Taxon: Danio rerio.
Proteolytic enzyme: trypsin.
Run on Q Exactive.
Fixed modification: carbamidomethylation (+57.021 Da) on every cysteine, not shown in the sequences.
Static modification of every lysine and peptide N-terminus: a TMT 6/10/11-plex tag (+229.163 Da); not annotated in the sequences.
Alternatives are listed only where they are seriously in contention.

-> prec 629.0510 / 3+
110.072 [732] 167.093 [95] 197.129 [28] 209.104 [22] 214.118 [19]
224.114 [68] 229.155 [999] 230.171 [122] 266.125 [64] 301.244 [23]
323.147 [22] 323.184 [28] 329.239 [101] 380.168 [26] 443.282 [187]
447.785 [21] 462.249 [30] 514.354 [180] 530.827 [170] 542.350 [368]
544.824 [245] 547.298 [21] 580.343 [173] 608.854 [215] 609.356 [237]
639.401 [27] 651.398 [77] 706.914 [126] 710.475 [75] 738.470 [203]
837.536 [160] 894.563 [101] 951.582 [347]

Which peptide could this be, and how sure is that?
VNVPVVGGHAGITIIPL
Estimated confidence: 99%

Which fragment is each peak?
y2	229.155
b1	329.239
b2	443.282
b3	542.350
b4	639.401
b5	738.470
b6	837.536
b7	894.563
b8	951.582
b9++	544.824
b10++	580.343
b11++	608.854
b13-H2O++	706.914
a1	301.244
a3	514.354
a5	710.475
internal VP	197.129
internal HA	209.104
internal NV	214.118
internal GHA	266.125
internal GGHA	323.147
internal PVVGGH	547.298
Imm-H	110.072
whole tag	230.171
b11++ isotope	609.356

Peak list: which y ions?
y2.

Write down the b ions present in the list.
b1, b2, b3, b4, b5, b6, b7, b8, b9, b10 and b11.